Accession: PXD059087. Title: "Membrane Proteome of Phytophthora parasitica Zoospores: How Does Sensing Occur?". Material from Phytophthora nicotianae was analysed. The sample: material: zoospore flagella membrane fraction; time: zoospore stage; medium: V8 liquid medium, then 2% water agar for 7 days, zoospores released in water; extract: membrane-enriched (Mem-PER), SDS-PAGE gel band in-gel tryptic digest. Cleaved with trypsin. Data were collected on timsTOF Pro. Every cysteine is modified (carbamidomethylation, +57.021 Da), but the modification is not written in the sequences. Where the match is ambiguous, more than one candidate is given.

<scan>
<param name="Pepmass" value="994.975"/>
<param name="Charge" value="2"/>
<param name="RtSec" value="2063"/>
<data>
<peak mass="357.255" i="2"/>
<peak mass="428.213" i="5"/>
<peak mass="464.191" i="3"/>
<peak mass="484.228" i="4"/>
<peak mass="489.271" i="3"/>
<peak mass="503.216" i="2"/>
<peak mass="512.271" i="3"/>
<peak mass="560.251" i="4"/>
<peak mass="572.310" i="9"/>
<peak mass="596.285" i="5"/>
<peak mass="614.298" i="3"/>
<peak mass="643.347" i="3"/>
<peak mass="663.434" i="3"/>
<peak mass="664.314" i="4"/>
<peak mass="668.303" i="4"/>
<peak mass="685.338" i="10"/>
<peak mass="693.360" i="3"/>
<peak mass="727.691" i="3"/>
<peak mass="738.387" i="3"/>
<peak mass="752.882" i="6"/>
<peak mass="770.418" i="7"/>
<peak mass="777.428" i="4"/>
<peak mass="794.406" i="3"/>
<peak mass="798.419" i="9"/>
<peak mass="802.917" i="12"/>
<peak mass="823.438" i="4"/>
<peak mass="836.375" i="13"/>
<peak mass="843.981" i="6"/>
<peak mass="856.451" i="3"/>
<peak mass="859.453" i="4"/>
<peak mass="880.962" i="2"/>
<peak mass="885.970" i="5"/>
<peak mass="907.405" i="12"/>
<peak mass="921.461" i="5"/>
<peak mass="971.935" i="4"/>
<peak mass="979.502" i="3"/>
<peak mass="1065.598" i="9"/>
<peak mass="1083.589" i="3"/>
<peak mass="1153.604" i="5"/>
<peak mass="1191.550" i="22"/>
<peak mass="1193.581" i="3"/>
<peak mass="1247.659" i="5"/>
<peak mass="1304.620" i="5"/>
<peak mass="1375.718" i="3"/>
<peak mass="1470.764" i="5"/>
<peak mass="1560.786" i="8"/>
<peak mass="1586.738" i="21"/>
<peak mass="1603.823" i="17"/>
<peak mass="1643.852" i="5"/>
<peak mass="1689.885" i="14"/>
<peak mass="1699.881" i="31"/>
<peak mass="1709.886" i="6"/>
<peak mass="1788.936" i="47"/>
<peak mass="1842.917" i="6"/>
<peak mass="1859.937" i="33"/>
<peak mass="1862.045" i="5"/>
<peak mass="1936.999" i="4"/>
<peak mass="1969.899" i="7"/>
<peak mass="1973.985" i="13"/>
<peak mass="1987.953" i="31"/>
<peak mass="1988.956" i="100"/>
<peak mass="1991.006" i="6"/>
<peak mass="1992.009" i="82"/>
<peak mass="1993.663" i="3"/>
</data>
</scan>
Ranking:
* EQAVWALGNIAGDSIECR	99%
Formula: C84H133N25O29S | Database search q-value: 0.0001 | Source protein: Importin subunit alpha (L914_00760, W2M2C8) | Location: 181-198
Explained peaks: 428.213 b4; 464.191 y3; 560.251 y4-NH3; 596.285 y11^2+; 614.298 b5; 664.314 y5; 668.303 b6-NH3; 685.338 b6; 798.419 b7; 836.375 y7; 907.405 y8; 921.461 y17-H2O^2+; 1153.604 b11; 1191.550 y11; 1193.581 b12-NH3; 1304.620 y12; 1842.917 y17-NH3; 1859.937 y17; 1988.956 precursor